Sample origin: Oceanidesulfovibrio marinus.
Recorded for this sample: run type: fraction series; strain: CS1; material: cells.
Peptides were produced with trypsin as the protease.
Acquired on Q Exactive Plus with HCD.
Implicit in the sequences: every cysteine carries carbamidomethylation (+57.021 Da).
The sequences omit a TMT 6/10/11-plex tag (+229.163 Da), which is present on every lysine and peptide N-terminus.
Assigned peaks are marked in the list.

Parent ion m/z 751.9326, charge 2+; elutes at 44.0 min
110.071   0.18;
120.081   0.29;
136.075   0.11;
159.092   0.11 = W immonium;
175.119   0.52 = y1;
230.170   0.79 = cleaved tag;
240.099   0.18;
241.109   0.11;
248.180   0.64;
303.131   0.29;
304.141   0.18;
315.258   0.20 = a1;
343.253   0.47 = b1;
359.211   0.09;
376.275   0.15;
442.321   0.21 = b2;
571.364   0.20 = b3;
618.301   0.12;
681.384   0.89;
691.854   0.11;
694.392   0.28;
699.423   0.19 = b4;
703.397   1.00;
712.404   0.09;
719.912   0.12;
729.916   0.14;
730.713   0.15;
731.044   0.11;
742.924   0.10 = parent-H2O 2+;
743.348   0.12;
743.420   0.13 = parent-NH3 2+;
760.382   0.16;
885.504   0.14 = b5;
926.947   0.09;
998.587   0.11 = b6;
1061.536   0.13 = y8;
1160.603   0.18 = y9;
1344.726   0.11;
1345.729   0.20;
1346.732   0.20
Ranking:
- LVEQWLTTQR (almost certain, 99%)
PTMs: only the fixed ones
Molecular formula: C65[13C]4H112N17[15N]O19
Matched intensity: 36%
Bond coverage: 7 of 9
Protein: Alpha-1,4 glucan phosphorylase (DQK91_00720, A0A6P1ZKK9)
Order taken from the database: T7-Q9